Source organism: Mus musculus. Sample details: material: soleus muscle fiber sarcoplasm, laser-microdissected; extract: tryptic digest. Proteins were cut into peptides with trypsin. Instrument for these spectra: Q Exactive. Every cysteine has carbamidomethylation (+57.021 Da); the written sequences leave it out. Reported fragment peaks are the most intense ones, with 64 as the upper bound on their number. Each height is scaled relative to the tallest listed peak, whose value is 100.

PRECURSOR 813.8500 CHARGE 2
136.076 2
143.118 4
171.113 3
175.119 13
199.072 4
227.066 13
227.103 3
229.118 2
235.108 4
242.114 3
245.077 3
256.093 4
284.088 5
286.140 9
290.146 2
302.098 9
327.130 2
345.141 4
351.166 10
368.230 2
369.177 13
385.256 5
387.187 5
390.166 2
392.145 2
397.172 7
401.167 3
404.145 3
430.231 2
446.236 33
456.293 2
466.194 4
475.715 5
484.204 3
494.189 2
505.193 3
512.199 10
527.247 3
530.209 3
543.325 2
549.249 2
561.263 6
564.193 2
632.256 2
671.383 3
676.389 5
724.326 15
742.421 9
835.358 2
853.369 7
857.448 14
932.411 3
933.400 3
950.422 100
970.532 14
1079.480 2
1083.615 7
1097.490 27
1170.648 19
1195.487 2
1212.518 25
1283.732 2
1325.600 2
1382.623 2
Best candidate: EDGLDFPEYDGVDR, confident
Elemental formula: C70H99N17O28
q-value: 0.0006
Organism: Mus musculus
Measured neutral mass: 1625.685 Da
Termini: one end was not made by the enzyme
Residues the ladder does not order: E1-D2, G11-V12
Ions assigned:
175.119 y1
290.146 y2
446.236 y4
561.263 y5
724.326 y6
853.369 y7
950.422 y8
475.715 y8(2+)
1097.490 y9
549.249 y9(2+)
1212.518 y10
1325.600 y11
1382.623 y12
245.077 b2
302.098 b3
530.209 b5
835.358 y7-18
932.411 y8-18
933.400 y8-17
1079.480 y9-18
1195.487 y10-17
227.066 b2-18
284.088 b3-18
397.172 b4-18
512.199 b5-18
143.118 int(GL-28)
171.113 int(GL)
227.103 int(PE)
229.118 int(LD)
286.140 int(DGL)
390.166 int(PEY)
401.167 int(DGLD)
505.193 int(PEYD)
136.076 Y immonium